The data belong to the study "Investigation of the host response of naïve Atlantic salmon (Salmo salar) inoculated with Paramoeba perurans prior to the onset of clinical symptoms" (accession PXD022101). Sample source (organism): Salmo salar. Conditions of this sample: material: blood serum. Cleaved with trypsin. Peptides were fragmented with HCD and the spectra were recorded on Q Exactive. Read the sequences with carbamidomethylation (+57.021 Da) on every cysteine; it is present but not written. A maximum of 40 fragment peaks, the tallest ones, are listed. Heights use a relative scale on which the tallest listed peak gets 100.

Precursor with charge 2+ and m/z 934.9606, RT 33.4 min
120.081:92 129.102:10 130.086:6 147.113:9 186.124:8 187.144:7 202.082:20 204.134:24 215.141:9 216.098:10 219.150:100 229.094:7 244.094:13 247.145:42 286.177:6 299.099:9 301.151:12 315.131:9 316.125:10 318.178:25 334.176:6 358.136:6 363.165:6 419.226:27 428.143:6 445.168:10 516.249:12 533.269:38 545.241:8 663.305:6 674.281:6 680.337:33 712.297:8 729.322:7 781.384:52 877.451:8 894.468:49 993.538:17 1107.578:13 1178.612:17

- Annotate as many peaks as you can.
  147.113 is y1 +K, 204.134 is y2 +G, 318.178 is y3 +N, 419.226 is y4 +T, 533.269 is y5 +N, 680.337 is y6 +F, 781.384 is y7 +T, 894.468 is y8 +L, 993.538 is y9 +V, 1107.578 is y10 +N, 1178.612 is y11 +A, 247.145 is b2 +FV, 334.176 is b3 +S, 129.102 is y1-H2O, 130.086 is y1-NH3, 186.124 is y2-H2O, 301.151 is y3-NH3, 663.305 is y6-NH3, 545.241 is b5-NH3, 674.281 is b6-NH3, 219.150 is a2, 187.144 is int LT-CO, 202.082 is int SN, 215.141 is int LT, 216.098 is int NT, 229.094 is int NN, 244.094 is int NE, 315.131 is int NEA, 316.125 is int SNN, 358.136 is int NNE, 363.165 is int TFN, 445.168 is int SNNE, 120.081 is Imm-F

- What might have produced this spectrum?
  FVSNNEANVLTFNTNGK (99%)

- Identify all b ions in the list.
  b2 and b3.

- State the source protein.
  Apolipoprotein B-100 isoform X1 (apobb.1, A0A1S3M8X5), residues 3261 to 3277 (shared; other genes: 1).